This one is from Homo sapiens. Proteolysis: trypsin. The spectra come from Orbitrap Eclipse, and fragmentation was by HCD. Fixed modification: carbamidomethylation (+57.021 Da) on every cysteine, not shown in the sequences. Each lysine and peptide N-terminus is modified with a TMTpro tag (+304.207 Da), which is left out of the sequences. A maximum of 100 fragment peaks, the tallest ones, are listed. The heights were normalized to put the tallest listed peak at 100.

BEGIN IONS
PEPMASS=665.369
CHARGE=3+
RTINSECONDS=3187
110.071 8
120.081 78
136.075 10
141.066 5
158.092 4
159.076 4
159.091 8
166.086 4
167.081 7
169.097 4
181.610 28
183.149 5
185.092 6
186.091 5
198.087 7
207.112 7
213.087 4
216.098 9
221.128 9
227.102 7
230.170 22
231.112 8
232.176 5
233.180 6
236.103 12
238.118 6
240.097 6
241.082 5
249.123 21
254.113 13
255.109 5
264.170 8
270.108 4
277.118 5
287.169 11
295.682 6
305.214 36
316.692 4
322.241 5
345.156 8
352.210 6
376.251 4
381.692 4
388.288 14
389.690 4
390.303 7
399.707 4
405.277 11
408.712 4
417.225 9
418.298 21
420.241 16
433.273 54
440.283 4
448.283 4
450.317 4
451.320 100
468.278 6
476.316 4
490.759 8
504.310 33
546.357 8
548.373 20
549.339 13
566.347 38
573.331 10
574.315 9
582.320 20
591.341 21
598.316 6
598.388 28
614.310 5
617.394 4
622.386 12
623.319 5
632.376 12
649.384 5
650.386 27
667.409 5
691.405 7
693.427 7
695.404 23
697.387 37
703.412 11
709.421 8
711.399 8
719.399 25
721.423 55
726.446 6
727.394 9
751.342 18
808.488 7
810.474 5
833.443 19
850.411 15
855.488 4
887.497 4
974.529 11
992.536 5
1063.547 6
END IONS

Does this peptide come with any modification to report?
No modification to report.

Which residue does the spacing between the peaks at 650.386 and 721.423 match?
The separation is 71.037, consistent with alanine (A) at residue mass 71.037.

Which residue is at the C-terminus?
Lysine (K).

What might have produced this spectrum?
1) IMTAPSSFEQFK - 0.99

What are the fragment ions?
120.08 (immonium F), 305.21 (cleaved tag), 390.30 (a1+), 418.30 (b1+), 451.32 (y1+), 549.34 (b2+), 598.39 (y2+), 622.39 (a3+), 632.38 (b3-H2O+), 650.39 (b3+), 693.43 (a4+), 703.41 (b4-H2O+), 709.42 (y3-NH3+), 721.42 (b4+), 726.45 (y3+), 855.49 (y4+), 887.50 (b6-H2O+), 974.53 (b7-H2O+), 992.54 (b7+)

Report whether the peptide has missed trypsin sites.
Count: 0.

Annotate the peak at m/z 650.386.
At m/z 650.386: b3+, corresponding to the first 3 residues (IMT), charge 1+.

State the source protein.
Zinc finger and BTB domain-containing protein 1 (ZBTB1, Q9Y2K1), residues 87 to 98.